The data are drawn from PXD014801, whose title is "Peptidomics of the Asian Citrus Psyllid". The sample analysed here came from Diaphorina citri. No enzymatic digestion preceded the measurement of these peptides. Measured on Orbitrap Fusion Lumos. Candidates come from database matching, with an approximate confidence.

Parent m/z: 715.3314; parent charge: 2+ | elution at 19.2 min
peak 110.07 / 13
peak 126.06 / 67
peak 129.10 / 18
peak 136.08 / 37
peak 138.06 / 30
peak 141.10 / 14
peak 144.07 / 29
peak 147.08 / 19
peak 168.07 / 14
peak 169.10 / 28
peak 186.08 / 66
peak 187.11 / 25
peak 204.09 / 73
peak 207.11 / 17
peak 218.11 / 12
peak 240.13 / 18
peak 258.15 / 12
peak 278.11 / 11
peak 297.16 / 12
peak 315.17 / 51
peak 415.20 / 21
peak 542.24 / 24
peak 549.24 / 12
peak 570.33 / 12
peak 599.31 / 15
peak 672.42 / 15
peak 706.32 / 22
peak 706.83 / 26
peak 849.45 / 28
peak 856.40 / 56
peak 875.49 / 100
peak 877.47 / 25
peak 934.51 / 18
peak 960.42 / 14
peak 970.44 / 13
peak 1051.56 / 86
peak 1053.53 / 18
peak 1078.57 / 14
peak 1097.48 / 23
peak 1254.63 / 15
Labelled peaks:
y1 147.08
y2 218.11
y3 315.17
y8 856.40
y9 970.44
b3 297.16
b9-H2O 960.42
b10-H2O 1097.48
b10-H2O²⁺ 549.24
parent-H2O²⁺ 706.32
int(PSYGH) 542.24
imm(H) 110.07
imm(Y) 136.08
parent-H2O²⁺ isotope 706.83
Sequence: QPAYNPSYGHPAQ
ID confidence: 99%
Other possibilities: none
Mods: none
Molecular formula: C64H88N18O20
Mass error: +4.2 ppm
Share of listed intensity explained: 30%
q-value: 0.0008
Measured neutral mass: 1428.648 Da